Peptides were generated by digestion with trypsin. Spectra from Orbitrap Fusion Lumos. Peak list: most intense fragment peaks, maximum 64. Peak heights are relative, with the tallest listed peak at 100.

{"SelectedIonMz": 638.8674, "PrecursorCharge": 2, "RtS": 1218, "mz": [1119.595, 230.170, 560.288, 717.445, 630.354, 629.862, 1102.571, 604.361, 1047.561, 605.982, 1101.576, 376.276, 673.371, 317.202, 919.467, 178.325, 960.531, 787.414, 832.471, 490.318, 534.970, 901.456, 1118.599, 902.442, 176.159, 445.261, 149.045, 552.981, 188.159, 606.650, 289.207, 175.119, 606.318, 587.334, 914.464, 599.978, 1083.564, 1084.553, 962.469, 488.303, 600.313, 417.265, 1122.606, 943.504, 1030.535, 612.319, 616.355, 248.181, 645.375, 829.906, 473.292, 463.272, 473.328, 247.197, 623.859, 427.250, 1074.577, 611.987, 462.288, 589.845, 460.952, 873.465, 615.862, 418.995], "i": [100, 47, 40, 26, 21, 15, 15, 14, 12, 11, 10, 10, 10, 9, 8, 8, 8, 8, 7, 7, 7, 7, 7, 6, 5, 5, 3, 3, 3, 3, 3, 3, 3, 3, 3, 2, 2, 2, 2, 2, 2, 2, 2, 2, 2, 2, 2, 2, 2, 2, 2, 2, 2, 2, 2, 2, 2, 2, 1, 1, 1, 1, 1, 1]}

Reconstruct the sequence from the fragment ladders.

From precursor m/z 638.8674 and charge 2+, the neutral mass comes to 1275.720 Da.

The y series is read from the C-terminus and starts from water plus a proton (19.018):
y1 376.276: +357.258 = K(+229.16)
y2 490.318: +114.042 = N
y3 604.361: +114.043 = N
y4 717.445: +113.084 = L/I
y5 832.471: +115.026 = D
y6 960.531: +128.060 = Q
From the end of the y ladder to the whole peptide (MH+): 316.20 = S with the terminal +229.16

The b ladder begins at 1.007 (a proton) and is read from the N-terminus:
b1 317.202: +316.195 = S with the terminal +229.16
b2 445.261: +128.059 = Q
b3 560.288: +115.027 = D
b4 673.371: +113.083 = L/I
b5 787.414: +114.043 = N
b6 901.456: +114.042 = N
Last b ion to whole peptide (MH+, less water): 357.26 = K(+229.16)

The peptide in the match is (tmt)-SQDINNK(tmt), at 1275.719 Da by calculation. The ladders do not distinguish L from I.

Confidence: 0.99
Peak annotations:
230.170,tag ion
289.207,a1
317.202,b1
376.276,y1
417.265,a2
427.250,b2-18
445.261,b2
473.292,y2-17
490.318,y2
560.288,b3
587.334,y3-17
604.361,y3
629.862,precursor-18(2+)
630.354,precursor-17(2+)
645.375,a4
673.371,b4
717.445,y4
787.414,b5
832.471,y5
873.465,a6
901.456,b6
943.504,y6-17
960.531,y6